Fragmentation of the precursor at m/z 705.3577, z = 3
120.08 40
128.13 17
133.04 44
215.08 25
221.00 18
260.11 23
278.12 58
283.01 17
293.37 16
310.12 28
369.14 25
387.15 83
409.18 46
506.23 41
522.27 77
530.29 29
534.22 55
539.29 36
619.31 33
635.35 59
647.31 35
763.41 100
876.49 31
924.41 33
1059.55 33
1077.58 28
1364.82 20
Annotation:
- Imm-F, 120.08
- Imm-C(cam), 133.04
- y2-18, 260.11
- y2, 278.12
- b3, 310.12
- internal PSSD, 387.15
- b4, 409.18
- b5, 522.27
- b10-18(2+), 530.29
- internal PSSDF, 534.22
- b10(2+), 539.29
- b6, 635.35
- b7, 763.41
- b8, 876.49
- y8, 924.41
- b10-18, 1059.55
- b10, 1077.58
Top hit: DGHVILQLNSIPSSDFLC[Carbamidomethyl]V
Conf.: 99%
Modified residues: carbamidomethylation on C18
Formula: C93H148N24O30S
Calculated monoisotopic mass: 2113.0514 Da
Precursor mass error: -0.1 ppm
Bonds covered: 9 of 18
Species: Homo sapiens
Observed mass: 2113.051 Da
Peptide ends: one end was not made by the enzyme

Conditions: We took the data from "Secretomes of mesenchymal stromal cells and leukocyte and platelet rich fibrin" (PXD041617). Derived from Homo sapiens. Conditions of this sample: material: L-PRF conditioned medium; extract: conditioned medium, 3 kDa ultrafiltration. The enzyme used for digestion was trypsin. Which instrument and fragmentation? LTQ Orbitrap Elite and HCD.